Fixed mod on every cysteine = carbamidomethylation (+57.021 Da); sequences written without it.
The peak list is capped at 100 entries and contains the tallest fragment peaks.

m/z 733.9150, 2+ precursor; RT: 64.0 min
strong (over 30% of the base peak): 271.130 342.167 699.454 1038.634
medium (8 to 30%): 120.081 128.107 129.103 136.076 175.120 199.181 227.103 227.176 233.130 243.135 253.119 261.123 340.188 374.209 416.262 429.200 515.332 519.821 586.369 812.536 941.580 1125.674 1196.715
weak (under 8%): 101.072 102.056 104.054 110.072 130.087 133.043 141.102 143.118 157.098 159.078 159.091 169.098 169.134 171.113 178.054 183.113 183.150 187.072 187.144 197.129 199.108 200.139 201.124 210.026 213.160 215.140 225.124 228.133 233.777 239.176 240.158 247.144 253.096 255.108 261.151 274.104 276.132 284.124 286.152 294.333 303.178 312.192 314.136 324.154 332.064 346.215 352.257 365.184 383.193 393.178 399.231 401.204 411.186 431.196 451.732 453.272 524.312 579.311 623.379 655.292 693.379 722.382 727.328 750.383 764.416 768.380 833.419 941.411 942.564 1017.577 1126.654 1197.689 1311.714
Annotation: 175.12 y1+ +R, 303.18 y2+ +Q, 416.26 y3+ +L, 515.33 y4+ +V, 586.37 y5+ +A, 699.45 y6+ +L, 812.54 y7+ +I, 941.58 y8+ +E, 1038.63 y9+ +P, 519.82 y9++, 1125.67 y10+ +S, 1196.72 y11+ +A, 271.13 b2+ +(+42.01)-LD, 342.17 b3+ +A, 429.20 b4+ +S, 655.29 b6+ +PE, 768.38 b7+ +I, 286.15 y2-NH3+, 253.12 b2-H2O+, 324.15 b3-H2O+, 411.19 b4-H2O+, 128.11 a1+, 243.14 a2+, 401.20 a4+, 143.12 int AV-CO, 159.08 int AS, 171.11 int AV, 187.07 int DA, 199.11 int PE-CO, 199.18 int IL-CO, 213.16 int VL, 227.10 int PE, 227.18 int IL, 274.10 int DAS, 314.14 int SPE, 340.19 int PEI, 453.27 int PEIL, 524.31 int PEILA, 623.38 int PEILAV, 101.07 Imm-Q, 102.06 Imm-E
Leading candidate: (+42.01)-LDASPEILAVLQR
Posterior probability: 80%
Also possible: none of these (confidence 20%)
Measured neutral mass: 1465.815 Da

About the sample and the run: The specimen is from Fusarium graminearum. Sample conditions: extract: stress granule-enriched fraction. Protease: trypsin. Measurements were performed with Q Exactive as the instrument.